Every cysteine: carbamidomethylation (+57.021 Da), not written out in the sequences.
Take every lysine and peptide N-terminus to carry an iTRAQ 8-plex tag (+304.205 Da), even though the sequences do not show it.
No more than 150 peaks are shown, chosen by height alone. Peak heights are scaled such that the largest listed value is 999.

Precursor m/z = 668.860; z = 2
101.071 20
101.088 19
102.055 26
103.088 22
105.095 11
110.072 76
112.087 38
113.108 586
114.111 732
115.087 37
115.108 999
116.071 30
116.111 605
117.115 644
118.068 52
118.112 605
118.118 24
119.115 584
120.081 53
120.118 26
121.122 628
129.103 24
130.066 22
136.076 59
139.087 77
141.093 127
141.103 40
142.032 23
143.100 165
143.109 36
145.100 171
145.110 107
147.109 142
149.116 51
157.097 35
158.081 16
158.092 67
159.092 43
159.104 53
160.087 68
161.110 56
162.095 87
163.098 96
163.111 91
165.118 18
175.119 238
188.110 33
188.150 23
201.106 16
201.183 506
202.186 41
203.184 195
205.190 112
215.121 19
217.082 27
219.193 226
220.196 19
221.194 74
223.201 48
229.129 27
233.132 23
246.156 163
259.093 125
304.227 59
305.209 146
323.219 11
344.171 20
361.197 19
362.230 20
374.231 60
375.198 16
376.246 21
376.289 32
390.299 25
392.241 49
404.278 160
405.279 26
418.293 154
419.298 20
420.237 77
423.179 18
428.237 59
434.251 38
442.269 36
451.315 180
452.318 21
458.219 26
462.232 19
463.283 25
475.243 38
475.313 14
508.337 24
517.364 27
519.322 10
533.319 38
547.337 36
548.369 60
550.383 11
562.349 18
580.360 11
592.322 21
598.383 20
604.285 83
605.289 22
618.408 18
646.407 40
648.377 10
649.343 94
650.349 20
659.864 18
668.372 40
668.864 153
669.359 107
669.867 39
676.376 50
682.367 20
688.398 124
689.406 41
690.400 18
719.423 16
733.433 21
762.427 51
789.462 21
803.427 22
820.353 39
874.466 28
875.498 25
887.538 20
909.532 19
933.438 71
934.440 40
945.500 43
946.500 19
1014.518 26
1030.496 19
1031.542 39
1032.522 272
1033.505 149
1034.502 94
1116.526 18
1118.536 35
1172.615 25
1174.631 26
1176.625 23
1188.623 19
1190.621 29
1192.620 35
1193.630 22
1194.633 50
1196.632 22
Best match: VITDENWR
Est. probability: 0.90
Chemical formula: C52[13C]7H93N16[15N]O18
Theoretical neutral mass: 1335.7090 Da
Bonds covered: 7 of 7
Protein: Thioredoxin-related transmembrane protein 1 (TMX1, Q9H3N1)
Location: 33-40
Measured neutral mass: 1335.705 Da
Residues the ladder does not order: none
Peak annotations: 175.12 -> y1; 361.20 -> y2; 475.24 -> y3; 604.29 -> y4; 820.35 -> y6; 933.44 -> y7; 404.28 -> b1; 517.36 -> b2; 618.41 -> b3; 733.43 -> b4; 158.09 -> y1-NH3; 344.17 -> y2-NH3; 458.22 -> y3-NH3; 376.29 -> a1; 659.86 -> prec-H2O^2; 668.86 -> prec^2; 102.06 -> imm E; 112.09 -> imm R-NH3; 159.09 -> imm W; 305.21 -> intact tag; 113.11 -> tag reporter; 114.11 -> tag reporter; 115.11 -> tag reporter; 116.11 -> tag reporter; 117.12 -> tag reporter; 118.11 -> tag reporter; 118.12 -> tag reporter; 119.12 -> tag reporter; 120.12 -> tag reporter; 121.12 -> tag reporter; 405.28 -> b1 iso1; 605.29 -> y4 iso1; 934.44 -> y7 iso1

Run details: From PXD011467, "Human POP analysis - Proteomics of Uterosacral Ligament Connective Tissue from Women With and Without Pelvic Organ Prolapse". The sample is from Homo sapiens. The sample: material: uterosacral ligament connective tissue. Digestion was done with trypsin. The measurements were made on Q Exactive.